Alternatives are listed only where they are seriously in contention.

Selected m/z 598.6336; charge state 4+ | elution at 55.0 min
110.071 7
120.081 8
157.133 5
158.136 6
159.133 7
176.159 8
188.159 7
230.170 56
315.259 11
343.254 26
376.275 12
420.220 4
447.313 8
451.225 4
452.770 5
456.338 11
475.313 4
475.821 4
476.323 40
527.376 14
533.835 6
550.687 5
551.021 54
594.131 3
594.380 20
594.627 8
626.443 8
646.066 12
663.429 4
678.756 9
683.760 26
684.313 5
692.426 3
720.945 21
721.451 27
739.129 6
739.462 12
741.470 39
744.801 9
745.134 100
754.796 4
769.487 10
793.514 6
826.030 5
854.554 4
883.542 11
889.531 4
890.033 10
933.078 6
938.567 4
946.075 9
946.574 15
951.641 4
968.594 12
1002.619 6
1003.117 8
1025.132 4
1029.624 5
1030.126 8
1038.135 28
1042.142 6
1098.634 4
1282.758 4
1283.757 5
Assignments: 120.081 = immonium F, 230.170 = cleaved tag, 315.259 = a1, 343.254 = b1, 376.275 = y1, 447.313 = y2, 456.338 = b2, 475.313 = y6^3, 476.323 = y4^2, 527.376 = b3, 533.835 = y5^2, 551.021 = y8^3, 594.131 = prec-H2O^4, 594.380 = y3, 626.443 = b4, 646.066 = y11^3, 663.429 = b8^2, 683.760 = y12^3, 720.945 = b9^2, 721.451 = b9^2 13C, 741.470 = b5, 769.487 = y7^2, 826.030 = y8^2, 854.554 = b6, 883.542 = y9^2, 933.078 = y10^2, 951.641 = y4, 968.594 = b7, 1025.132 = y12^2
Peptide call: (+229.16)-IIAVDINK(+229.16)DK(+229.16)FAK(+229.16)
Confidence: 0.98
Next best: nothing close
Modified residues: a TMT 6/10/11-plex tag on the N-terminus, a TMT 6/10/11-plex tag on K8, a TMT 6/10/11-plex tag on K10 and a TMT 6/10/11-plex tag on K13; Mass error: -0.8 ppm; Intensity explained: 58%; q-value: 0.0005; Neutral mass: 2390.505 Da; Stretches of unproven order: none

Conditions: Sample: Mus musculus. Experimental condition: strain: C57BL/6N; sex: male and female mixed in TMT set. Proteolytic enzyme: trypsin. The instrument in this experiment was Orbitrap Exploris 240; ions were fragmented by HCD.